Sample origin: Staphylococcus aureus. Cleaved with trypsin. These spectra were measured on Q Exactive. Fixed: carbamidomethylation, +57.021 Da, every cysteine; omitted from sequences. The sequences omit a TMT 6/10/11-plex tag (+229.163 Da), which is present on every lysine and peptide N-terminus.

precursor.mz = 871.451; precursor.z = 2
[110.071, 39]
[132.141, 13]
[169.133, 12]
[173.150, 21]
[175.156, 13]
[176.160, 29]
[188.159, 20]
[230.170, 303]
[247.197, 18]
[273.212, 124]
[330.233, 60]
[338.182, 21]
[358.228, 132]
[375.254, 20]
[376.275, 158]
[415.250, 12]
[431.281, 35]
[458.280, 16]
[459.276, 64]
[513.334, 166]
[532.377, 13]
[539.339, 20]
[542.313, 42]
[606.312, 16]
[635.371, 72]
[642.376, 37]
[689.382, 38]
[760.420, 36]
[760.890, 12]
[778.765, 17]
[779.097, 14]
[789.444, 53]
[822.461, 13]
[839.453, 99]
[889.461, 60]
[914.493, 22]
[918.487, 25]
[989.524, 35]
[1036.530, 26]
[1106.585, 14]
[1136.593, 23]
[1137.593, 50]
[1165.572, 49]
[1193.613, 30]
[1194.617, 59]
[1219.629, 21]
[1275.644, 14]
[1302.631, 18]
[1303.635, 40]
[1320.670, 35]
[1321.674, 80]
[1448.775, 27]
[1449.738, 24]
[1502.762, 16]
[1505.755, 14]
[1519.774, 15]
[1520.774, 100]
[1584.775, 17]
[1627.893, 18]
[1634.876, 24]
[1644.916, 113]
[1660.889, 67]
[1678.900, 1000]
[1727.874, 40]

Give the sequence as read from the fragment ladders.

The precursor at m/z 871.451, charge 2+, has a neutral mass of 1740.887 Da.

y ions, from the C-terminus, starting at water plus a proton (19.018):
y1 376.275: +357.257 = K(+229.16)
y2 513.334: +137.059 = H
y3 642.376: +129.042 = E
y4 789.444: +147.068 = F
y5 918.487: +129.043 = E
y6 989.524: +71.037 = A
y7 1136.593: +147.069 = F
Between the last y ion and the whole peptide (MH+): 605.30 = a gap, left open

Here is the b series, read from the N-terminus and starting from a proton (1.007):
b1 358.228: +357.221 = Q with the terminal +229.16
b2 459.276: +101.048 = T
b3 606.312: +147.036 = M(+15.99)

The peptide that matches is QTM[+15.9949]FAEFEHK, with a calculated mass of 1740.891 Da.

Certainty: confident, 99%
Annotation:
376.275: y1
513.334: y2
642.376: y3
789.444: y4
918.487: y5
989.524: y6
1136.593: y7
358.228: b1
459.276: b2
606.312: b3
1219.629: y8-CH4SO
1320.670: y9-CH4SO
542.313: b3-CH4SO
689.382: b4-CH4SO
760.420: b5-CH4SO
889.461: b6-CH4SO
1036.530: b7-CH4SO
1165.572: b8-CH4SO
1302.631: b9-CH4SO
330.233: a1
431.281: a2
839.453: prec-CH4SO++
110.071: imm. H
230.170: whole tag